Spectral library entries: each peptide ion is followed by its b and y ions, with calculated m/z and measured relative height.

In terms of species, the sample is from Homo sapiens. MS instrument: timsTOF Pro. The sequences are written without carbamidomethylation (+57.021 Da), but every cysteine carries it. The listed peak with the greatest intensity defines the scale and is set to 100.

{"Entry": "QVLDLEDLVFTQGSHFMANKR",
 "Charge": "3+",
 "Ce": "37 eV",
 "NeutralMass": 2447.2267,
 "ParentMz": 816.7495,
 "ions": [[488.29, 39, "y4"], [569.33, 28, "b5"], [619.33, 23, "y5"], [638.81, 63, "y11++"], [712.35, 31, "y12++"], [761.88, 29, "y13++"], [766.40, 43, "y6"], [813.40, 22, "b7"], [818.42, 100, "y14++"], [875.94, 53, "y15++"], [903.46, 35, "y7"], [940.46, 86, "y16++"], [980.98, 27, "b17++"], [990.49, 31, "y8"], [1047.52, 15, "y9"], [1054.52, 25, "y18++"], [1111.06, 27, "y19++"]]}

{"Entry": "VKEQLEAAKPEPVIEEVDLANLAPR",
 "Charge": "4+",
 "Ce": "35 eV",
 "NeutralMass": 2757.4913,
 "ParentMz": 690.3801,
 "ions": [[272.17, 34, "y2"], [343.21, 18, "y3"], [357.21, 7, "b3"], [456.29, 40, "y4"], [485.27, 13, "b4"], [499.29, 16, "b9++"], [570.34, 100, "y5"], [598.36, 14, "b5"], [612.34, 24, "b11++"], [641.37, 40, "y6"], [660.86, 20, "b12++"], [710.40, 23, "b13++"], [727.40, 25, "b6"], [754.46, 23, "y7"], [766.94, 65, "b14++"], [798.44, 14, "b7"], [831.46, 10, "b15++"], [869.47, 21, "b8"], [869.48, 24, "y8"], [895.98, 32, "b16++"], [945.51, 23, "b17++"], [945.52, 33, "y17++"], [968.55, 21, "y9"], [997.57, 13, "b9"], [1003.03, 12, "b18++"], [1095.09, 15, "b20++"], [1097.59, 16, "y10"], [1208.65, 15, "b22++"], [1226.64, 13, "y11"]]}

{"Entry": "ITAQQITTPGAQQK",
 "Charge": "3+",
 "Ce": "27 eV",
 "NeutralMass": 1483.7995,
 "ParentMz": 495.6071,
 "ions": [[365.20, 9, "y7++"], [403.23, 100, "y3"], [531.29, 54, "y5"], [542.29, 59, "b5"], [628.34, 54, "y6"], [655.38, 39, "b6"], [729.39, 39, "y7"], [830.44, 71, "y8"]]}

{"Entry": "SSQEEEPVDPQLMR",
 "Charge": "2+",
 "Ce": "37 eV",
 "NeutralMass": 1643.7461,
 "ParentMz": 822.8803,
 "ions": [[303.13, 36, "b3"], [306.16, 48, "y2"], [419.24, 44, "y3"], [432.17, 57, "b4"], [547.30, 12, "y4"], [561.22, 53, "b5"], [644.35, 97, "y5"], [690.26, 66, "b6"], [759.38, 35, "y6"], [858.45, 36, "y7"], [886.38, 35, "b8"], [955.50, 100, "y8"], [1001.41, 23, "b9"], [1084.55, 44, "y9"], [1098.46, 11, "b10"], [1213.59, 30, "y10"]]}

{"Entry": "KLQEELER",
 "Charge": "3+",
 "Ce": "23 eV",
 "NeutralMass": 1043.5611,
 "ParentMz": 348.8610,
 "ions": [[242.19, 51, "b2"], [304.16, 100, "y2"], [370.24, 51, "b3"], [417.25, 90, "y3"], [499.29, 25, "b4"], [546.29, 33, "y4"], [628.33, 42, "b5"], [675.33, 32, "y5"]]}

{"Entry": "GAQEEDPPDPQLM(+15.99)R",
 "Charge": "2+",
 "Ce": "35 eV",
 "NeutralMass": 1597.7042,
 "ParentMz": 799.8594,
 "ions": [[386.17, 91, "b4"], [515.21, 72, "b5"], [660.35, 26, "y5"], [727.29, 61, "b7"], [872.43, 35, "y7"], [969.48, 100, "y8"], [1084.51, 42, "y9"]]}

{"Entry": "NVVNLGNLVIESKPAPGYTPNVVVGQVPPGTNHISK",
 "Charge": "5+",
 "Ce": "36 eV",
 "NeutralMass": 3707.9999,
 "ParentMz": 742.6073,
 "ions": [[313.19, 73, "b3"], [347.23, 30, "y3"], [427.23, 32, "b4"], [475.76, 100, "y9++"], [484.29, 87, "y4"], [540.31, 14, "b5"], [597.34, 54, "b6"], [667.36, 60, "y13++"], [690.90, 54, "b13++"], [711.38, 26, "b7"], [756.40, 44, "y7"], [824.46, 61, "b8"], [853.45, 30, "y8"], [871.98, 41, "y17++"], [922.50, 36, "y18++"], [923.53, 37, "b9"], [933.51, 34, "b18++"], [950.51, 82, "y9"], [984.03, 65, "b19++"], [1049.57, 17, "y10"], [1116.59, 28, "y22++"], [1139.12, 60, "b22++"], [1234.65, 23, "y12"], [1333.72, 13, "y13"]]}

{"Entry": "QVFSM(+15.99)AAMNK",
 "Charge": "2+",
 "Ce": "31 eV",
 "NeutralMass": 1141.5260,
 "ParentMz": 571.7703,
 "ions": [[261.16, 8, "y2"], [392.20, 79, "y3"], [463.23, 43, "y4"], [534.27, 76, "y5"], [609.27, 73, "b5"], [680.31, 31, "b6"], [681.31, 69, "y6"], [768.34, 100, "y7"], [915.41, 31, "y8"], [996.43, 31, "b9"], [1014.47, 26, "y9"]]}

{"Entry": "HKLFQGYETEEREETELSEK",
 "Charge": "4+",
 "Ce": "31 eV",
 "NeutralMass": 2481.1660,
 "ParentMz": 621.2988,
 "ions": [[266.16, 73, "b2"], [327.69, 80, "b5++"], [363.19, 96, "y3"], [379.25, 44, "b3"], [437.73, 100, "b7++"], [476.27, 85, "y4"], [526.31, 54, "b4"], [552.78, 90, "b9++"], [605.31, 67, "y5"], [617.30, 91, "b10++"], [654.37, 31, "b5"], [689.82, 58, "y11++"], [706.36, 59, "y6"], [711.39, 52, "b6"], [740.34, 77, "y12++"], [804.87, 73, "y13++"], [874.46, 50, "b7"], [886.40, 61, "y14++"], [914.91, 18, "y15++"], [978.94, 9, "y16++"], [1120.55, 52, "y9"]]}

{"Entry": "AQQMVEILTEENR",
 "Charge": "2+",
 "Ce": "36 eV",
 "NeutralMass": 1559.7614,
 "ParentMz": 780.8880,
 "ions": [[328.16, 100, "b3"], [418.20, 12, "y3"], [459.20, 70, "b4"], [547.25, 27, "y4"], [648.29, 35, "y5"], [687.31, 56, "b6"], [761.38, 42, "y6"], [800.40, 43, "b7"], [874.46, 43, "y7"], [1003.51, 25, "y8"], [1102.57, 34, "y9"], [1233.61, 42, "y10"], [1361.67, 6, "y11"]]}

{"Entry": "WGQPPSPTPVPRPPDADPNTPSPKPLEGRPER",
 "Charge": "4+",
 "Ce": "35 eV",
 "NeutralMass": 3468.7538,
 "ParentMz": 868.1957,
 "ions": [[372.17, 83, "b3"], [477.26, 73, "y8++"], [566.27, 100, "b5"], [653.30, 79, "b6"], [837.95, 90, "y15++"], [895.46, 20, "y16++"], [930.98, 61, "y17++"], [953.52, 59, "y8"], [1037.02, 30, "y19++"]]}

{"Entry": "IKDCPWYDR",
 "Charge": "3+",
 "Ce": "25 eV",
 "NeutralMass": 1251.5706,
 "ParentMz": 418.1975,
 "ions": [[242.19, 19, "b2"], [290.15, 14, "y2"], [453.21, 100, "y3"], [482.22, 29, "b7++"], [517.24, 13, "b4"], [570.25, 30, "y8++"], [614.30, 16, "b5"], [639.29, 35, "y4"], [736.34, 22, "y5"], [896.37, 9, "y6"], [1011.40, 15, "y7"]]}

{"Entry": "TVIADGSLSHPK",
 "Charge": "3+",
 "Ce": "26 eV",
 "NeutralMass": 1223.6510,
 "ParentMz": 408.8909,
 "ions": [[244.17, 98, "y2"], [363.20, 75, "y7++"], [381.22, 57, "y3"], [420.71, 56, "y8++"], [468.26, 32, "y4"], [491.25, 59, "b10++"], [581.34, 46, "y5"], [668.37, 47, "y6"], [725.39, 100, "y7"], [840.42, 74, "y8"], [911.46, 52, "y9"]]}

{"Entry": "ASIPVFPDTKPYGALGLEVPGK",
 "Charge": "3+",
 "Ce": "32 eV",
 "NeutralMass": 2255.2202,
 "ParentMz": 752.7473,
 "ions": [[272.16, 61, "b3"], [301.19, 100, "y3"], [369.21, 45, "b4"], [400.26, 43, "y4"], [468.28, 35, "b5"], [600.83, 17, "y12++"], [615.35, 52, "b6"], [642.38, 45, "y6"], [715.41, 69, "y14++"], [812.49, 31, "y8"], [821.45, 76, "y16++"], [883.52, 70, "y9"], [894.98, 71, "y17++"], [944.51, 79, "y18++"], [993.04, 60, "y19++"], [1200.66, 32, "y12"]]}